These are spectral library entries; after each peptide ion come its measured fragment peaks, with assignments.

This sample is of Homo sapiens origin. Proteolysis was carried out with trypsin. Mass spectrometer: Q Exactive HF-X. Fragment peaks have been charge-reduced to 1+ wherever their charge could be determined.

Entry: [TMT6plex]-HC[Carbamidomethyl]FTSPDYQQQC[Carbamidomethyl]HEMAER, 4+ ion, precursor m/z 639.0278
  101.0712 / 12 (imm. Q)
  110.0715 / 17 (imm. H)
  112.0872 / 3 (imm. R-NH3)
  116.0167 / 3
  116.0709 / 3
  120.0811 / 70 (imm. F)
  133.0434 / 36 (imm. C(cam))
  136.0761 / 29 (imm. Y)
  146.0928 / 3
  157.0977 / 7 (internal SP-CO)
  158.0929 / 4 (y1-NH3)
  161.0925 / 3
  170.1212 / 6
  171.0770 / 12
  173.1501 / 7
  175.1195 / 32 (y1)
  175.1569 / 3
  176.1603 / 5
  181.0977 / 7
  184.1188 / 6 (b1++)
  185.0927 / 19 (internal SP)
  192.6321 / 9
  213.0876 / 46 (internal PD)
  214.9375 / 2
  217.0826 / 3
  218.6296 / 8
  230.1710 / 37 (whole tag)
  239.1146 / 5
  240.0987 / 7
  251.1032 / 14 (internal DY-CO)
  257.1252 / 6 (internal QQ)
  279.0985 / 5 (internal DY)
  280.1123 / 9
  282.1090 / 4 (internal SPD-H2O)
  284.1249 / 7
  292.1302 / 8 (internal YQ)
  298.0978 / 5 (internal C[Carbamidomethyl]H)
  300.1202 / 12 (internal SPD)
  304.1628 / 6 (y2)
  317.2032 / 3
  339.2352 / 16 (a1)
  367.2303 / 77 (b1)
  375.1997 / 15 (y3)
  376.1517 / 12 (internal PDY)
  376.2767 / 6
  384.2572 / 3
  391.1440 / 5
  393.1783 / 7
  395.2382 / 3
  407.1563 / 4 (internal DYQ)
  427.1401 / 3 (internal C[Carbamidomethyl]HE)
  435.1885 / 3
  436.2518 / 15
  477.3246 / 3
  499.2665 / 66 (a2)
  504.2108 / 6 (internal PDYQ)
  506.2407 / 25 (y4)
  527.2615 / 100 (b2)
  555.3260 / 3
  583.3209 / 9
  585.7438 / 3 (y9-H2O++)
  591.3686 / 5
  617.2729 / 2 (y5-H2O)
  635.2837 / 22 (y5)
  646.3351 / 69 (a3)
  674.3303 / 28 (b3)
  684.4271 / 3
  692.4172 / 3
  729.3732 / 4
  731.3519 / 5
  735.3100 / 3
  744.3751 / 14
  747.3837 / 6 (a4)
  757.3673 / 46 (b4-H2O)
  772.3430 / 26 (y6)
  775.3785 / 13 (b4)
  789.4697 / 7
  800.3753 / 3
  816.4039 / 4
  826.3889 / 11
  834.4157 / 4 (a5)
  844.3995 / 13 (b5-H2O)
  862.4115 / 9 (b5)
  932.3737 / 27 (y7)
  1043.4092 / 12 (y8-NH3)
  1060.4325 / 21 (y8)
  1074.4915 / 4 (b7)
  1154.4539 / 4
  1171.4673 / 22 (y9-NH3)
  1188.4919 / 20 (y9)
  1282.5060 / 11
  1299.5271 / 23 (y10-NH3)
  1316.5500 / 8 (y10)
  1444.5750 / 3
  1479.6139 / 11 (y11)
  1594.6406 / 5 (y12)
  1691.6956 / 9 (y13)
  1852.0476 / 9
  2553.3784 / 6
  2554.6702 / 5
Probability: 0.99

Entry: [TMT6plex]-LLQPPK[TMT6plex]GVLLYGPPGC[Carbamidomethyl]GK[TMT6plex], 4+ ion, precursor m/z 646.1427
  101.0712 / 7 (imm. Q)
  102.0552 / 8
  110.0715 / 45
  112.0872 / 3
  115.0869 / 3
  120.0811 / 29
  133.0433 / 3 (imm. C(cam))
  136.0761 / 34 (imm. Y)
  143.1183 / 6
  155.0819 / 11
  157.1338 / 5
  158.0929 / 3
  159.0921 / 12
  173.1501 / 6
  175.1194 / 23
  175.1566 / 3
  176.1601 / 5
  183.1496 / 5
  186.1535 / 5
  188.1602 / 5
  195.0770 / 4
  199.0719 / 3
  212.1035 / 4
  213.0876 / 9
  230.1709 / 100 (whole tag)
  248.1815 / 67
  252.1353 / 3 (internal GPP)
  253.0941 / 3
  255.1459 / 7
  272.1725 / 13
  287.1973 / 9
  313.2447 / 4
  315.2603 / 8 (a1)
  330.2339 / 3
  330.2714 / 5
  343.2552 / 19 (b1)
  358.2298 / 12
  372.2815 / 4
  376.2768 / 40 (y1)
  386.2613 / 7
  400.2755 / 5
  429.2671 / 5
  430.2888 / 3
  433.2985 / 16 (y2)
  440.2626 / 3
  456.3397 / 17 (b2)
  463.3087 / 8
  473.3666 / 3
  475.3452 / 16
  489.3611 / 8
  498.2881 / 3
  537.3159 / 19
  576.3928 / 4
  584.3985 / 31 (b3)
  593.3289 / 13 (y3)
  609.3940 / 6 (internal PPK[TMT6plex]G)
  622.4144 / 8
  629.3654 / 4
  650.3506 / 18 (y4)
  680.4676 / 8
  707.4211 / 5
  708.4630 / 4 (internal PPK[TMT6plex]GV)
  735.3963 / 7
  747.4036 / 56 (y5)
  759.4745 / 5
  777.4760 / 3
  844.4573 / 26 (y6)
  863.5803 / 3
  873.5262 / 3
  878.5528 / 5
  909.4650 / 3
  947.4751 / 3
  963.6396 / 3
  991.6369 / 4
  1101.6277 / 3
  1134.6108 / 5
  1135.7622 / 5 (b6)
  1137.6184 / 6
  1153.6409 / 3
  1172.6672 / 6
  1192.7874 / 15 (b7)
  1203.7177 / 9
  1245.8284 / 5
  1263.8588 / 14
  1290.8591 / 3
  1292.2916 / 7
  1293.8615 / 10
  1361.9467 / 3
  1377.9485 / 9
  1405.9417 / 39
  1491.0316 / 4
  1519.0272 / 23
  1682.0891 / 6
  1739.1121 / 10
  1780.9800 / 7
  1783.9913 / 4
  1938.1031 / 19
  2029.1827 / 4
  2184.3037 / 5
  2428.4526 / 10
Probability: 0.99

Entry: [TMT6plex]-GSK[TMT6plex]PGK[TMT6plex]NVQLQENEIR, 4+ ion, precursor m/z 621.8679
  101.0711 / 2 (imm. Q)
  102.0551 / 3 (imm. E)
  110.0715 / 2
  112.0872 / 2 (imm. R-NH3)
  116.0709 / 2
  155.1265 / 2
  156.1136 / 2
  156.1235 / 2
  158.0928 / 4 (y1-NH3)
  158.1365 / 2
  173.1500 / 2
  175.1195 / 22 (y1)
  186.1536 / 2
  188.1602 / 2
  214.2980 / 4
  226.0829 / 2
  230.1709 / 20 (whole tag)
  242.1502 / 1
  244.0938 / 2
  271.1775 / 3 (y2-NH3)
  287.1925 / 1 (b1)
  288.2040 / 29 (y2)
  374.2248 / 1 (b2)
  376.2769 / 1
  514.2646 / 2 (y4-NH3)
  531.2902 / 6 (y4)
  563.3398 / 2
  574.3575 / 2
  577.3650 / 1
  635.9083 / 2
  660.3327 / 4 (y5)
  703.4883 / 6 (a3)
  731.4836 / 9 (b3)
  771.3685 / 2 (y6-NH3)
  788.3931 / 7 (y6)
  901.4761 / 8 (y7)
  1012.5069 / 1 (y8-NH3)
  1013.0594 / 1
  1029.5359 / 6 (y8)
  1087.6998 / 2
  1088.1194 / 4
  1128.6016 / 2 (y9)
  1178.6036 / 4
  1199.7346 / 5
  1202.7444 / 3
  1214.8228 / 1 (a6)
  1242.6460 / 2 (y10)
  1242.8156 / 2 (b6)
  1272.8167 / 6
  1298.8057 / 4
  1301.8120 / 3
  1315.8278 / 2
  1328.8657 / 4 (a7)
  1356.8600 / 13 (b7)
  1427.9346 / 14 (a8)
  1428.8647 / 9
  1455.9301 / 12 (b8)
  1472.9536 / 3
  1539.9978 / 1
  1542.9623 / 1
  1555.9923 / 10 (a9)
  1583.9882 / 39 (b9)
  1598.8593 / 4
  1668.0020 / 1
  1669.0824 / 4 (a10)
  1697.0743 / 11 (b10)
  1714.1014 / 4
  1754.9830 / 8
  1797.1365 / 4 (a11)
  1799.0551 / 3
  1825.1315 / 13 (b11)
  1912.0919 / 2
  1927.1835 / 2
  1937.1514 / 2 (b12-NH3)
  1954.1750 / 12 (b12)
  2040.1356 / 2
  2041.2319 / 2
  2042.1450 / 4
  2051.1963 / 3 (b13-NH3)
  2068.2185 / 13 (b13)
  2098.1733 / 1
  2100.1763 / 3
  2153.1826 / 4
  2153.2666 / 2
  2156.2063 / 2
  2159.1938 / 3
  2170.2097 / 15
  2170.2668 / 2
  2176.2256 / 10
  2180.2397 / 2 (b14-NH3)
  2197.2617 / 12 (b14)
  2239.2751 / 1
  2255.2944 / 7
  2311.3101 / 19
  2327.4983 / 2
  2328.3372 / 97
  2330.5034 / 1
  2467.4358 / 14
  2484.4602 / 100 (precursor)
  2485.6282 / 2
Probability: 0.99

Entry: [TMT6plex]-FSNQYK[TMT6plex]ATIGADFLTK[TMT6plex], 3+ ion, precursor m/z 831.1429
  101.0712 / 4 (imm. Q)
  110.0715 / 11
  120.0811 / 23 (imm. F)
  136.0761 / 8 (imm. Y)
  155.1264 / 3
  156.1237 / 3
  158.1301 / 2
  158.1366 / 3
  169.1341 / 2
  173.1502 / 8
  175.1195 / 6
  175.1568 / 4
  176.1602 / 5
  186.1535 / 5
  188.1602 / 7
  201.1239 / 2
  229.1192 / 3
  229.1676 / 2
  230.1710 / 100 (whole tag)
  233.1655 / 5
  248.1815 / 7
  249.0725 / 3
  261.1605 / 3
  283.1407 / 2
  301.2446 / 5
  313.2448 / 3
  315.2603 / 2
  322.2063 / 2
  329.2402 / 12
  343.2552 / 2
  349.2448 / 7 (a1)
  376.2768 / 24 (y1)
  377.2398 / 13 (b1)
  422.7622 / 2
  423.2673 / 8
  428.3087 / 6
  464.2720 / 4 (b2)
  476.3081 / 4
  477.3248 / 17 (y2)
  490.2997 / 3
  490.8016 / 16
  527.3768 / 4
  534.3420 / 3
  589.3925 / 3
  590.4092 / 7 (y3)
  607.3455 / 3
  706.3740 / 6 (b4)
  718.4363 / 8
  737.4786 / 15 (y4)
  804.4825 / 3
  845.5277 / 2
  852.5072 / 5 (y5)
  870.4395 / 3
  924.5480 / 2
  980.5610 / 5 (y7)
  981.5680 / 9
  1007.5885 / 25
  1070.5746 / 4
  1093.6489 / 4 (y8)
  1126.6619 / 16
  1143.6115 / 3
  1148.6018 / 2
  1154.6587 / 36
  1194.6993 / 4 (y9)
  1199.7053 / 6
  1226.6973 / 17 (b6)
  1243.6622 / 2
  1266.7371 / 4
  1270.7400 / 4
  1273.7314 / 9
  1298.7373 / 13
  1301.7260 / 20
  1355.7527 / 8
  1371.7896 / 7
  1381.7784 / 3
  1399.7874 / 21
  1404.7932 / 2
  1416.7528 / 11
  1484.8763 / 5
  1512.8740 / 7
  1529.8370 / 7
  1569.8936 / 6
  1599.8247 / 3
  1623.9965 / 2
  1640.9282 / 2
  1755.9561 / 25
  1787.0594 / 2
  1875.0300 / 3
  1903.0287 / 6
  1966.0337 / 2
  2017.1118 / 3
  2116.1863 / 4
  2178.1592 / 2
  2263.2634 / 3
  2318.2859 / 4
  2320.2910 / 3
  2336.3027 / 38
  2448.4021 / 3
  2475.4146 / 7
  2492.4253 / 64
Probability: 0.99

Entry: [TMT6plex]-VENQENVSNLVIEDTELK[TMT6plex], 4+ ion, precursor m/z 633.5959
  101.0713 / 6 (imm. Q)
  102.0552 / 28 (imm. E)
  110.0716 / 7
  120.0812 / 7
  136.0762 / 6
  173.1502 / 3
  175.1196 / 5
  181.0614 / 3
  181.0978 / 3
  185.1655 / 8 (internal LV-CO)
  186.1245 / 6 (internal NV-CO)
  189.0877 / 3 (internal DT-CO)
  197.1291 / 5
  199.0721 / 6 (internal DT-H2O)
  200.1401 / 6 (internal NL-CO)
  202.0829 / 25 (internal SN)
  203.1032 / 4 (internal TE-CO)
  213.0877 / 5 (internal TE-H2O)
  213.1605 / 5 (internal LV)
  214.1193 / 6 (internal NV)
  214.7848 / 4
  215.1398 / 7 (internal IE-CO)
  217.0828 / 4 (internal DT)
  226.0831 / 12 (internal EN-H2O)
  227.0670 / 6 (internal ED-H2O)
  228.1352 / 6 (internal NL)
  230.1711 / 45 (whole tag)
  231.0984 / 5 (internal TE)
  241.0829 / 6
  243.1349 / 7 (internal IE)
  244.0938 / 5 (internal EN)
  245.0777 / 3 (internal ED)
  248.1817 / 5
  283.1410 / 4 (internal NVS-H2O)
  297.1570 / 3 (internal SNL-H2O)
  301.1515 / 4 (internal NVS)
  301.2448 / 7 (a1)
  310.1043 / 5
  315.1674 / 25 (internal SNL)
  327.2040 / 5 (internal NLV)
  328.1151 / 7
  329.2402 / 32 (b1)
  337.1153 / 6
  343.2553 / 4
  358.1621 / 4 (internal IED)
  369.2150 / 5
  376.2771 / 100 (y1)
  386.2411 / 3
  414.2361 / 8 (internal VSNL)
  430.2876 / 3 (a2)
  439.1473 / 3
  456.3381 / 2
  458.2827 / 32 (b2)
  489.3615 / 77 (y2)
  545.3129 / 4
  556.3681 / 5
  570.3839 / 4
  572.3272 / 35 (b3)
  589.3535 / 20
  600.3941 / 5 (y3-H2O)
  618.4048 / 21 (y3)
  669.4519 / 3
  672.3911 / 8 (a4)
  683.3572 / 3 (b4-NH3)
  699.4273 / 12
  700.3860 / 41 (b4)
  703.3632 / 4
  719.4522 / 17 (y4)
  790.5574 / 4
  801.4333 / 4 (a5)
  812.4015 / 7 (b5-NH3)
  816.4706 / 4 (y5-H2O)
  829.4286 / 33 (b5)
  834.4806 / 12 (y5)
  879.5168 / 7
  898.4496 / 3
  915.4769 / 3 (a6)
  926.4440 / 10 (b6-NH3)
  943.4717 / 39 (b6)
  945.5179 / 5 (y6-H2O)
  950.5554 / 5
  963.5231 / 11 (y6)
  1025.5176 / 3 (b7-NH3)
  1042.5399 / 32 (b7)
  1058.5992 / 4 (y7-H2O)
  1075.6915 / 5
  1076.6079 / 11 (y7)
  1094.5332 / 5
  1112.5510 / 4 (b8-NH3)
  1129.5719 / 5 (b8)
  1202.7560 / 8
  1209.5758 / 5
  1226.5912 / 6 (b9-NH3)
  1238.7552 / 4
  1243.6160 / 7 (b9)
  1266.7540 / 3
  1309.7917 / 9
  1339.6764 / 10 (b10-NH3)
  1356.7012 / 23 (b10)
  1422.8770 / 3
Probability: 0.99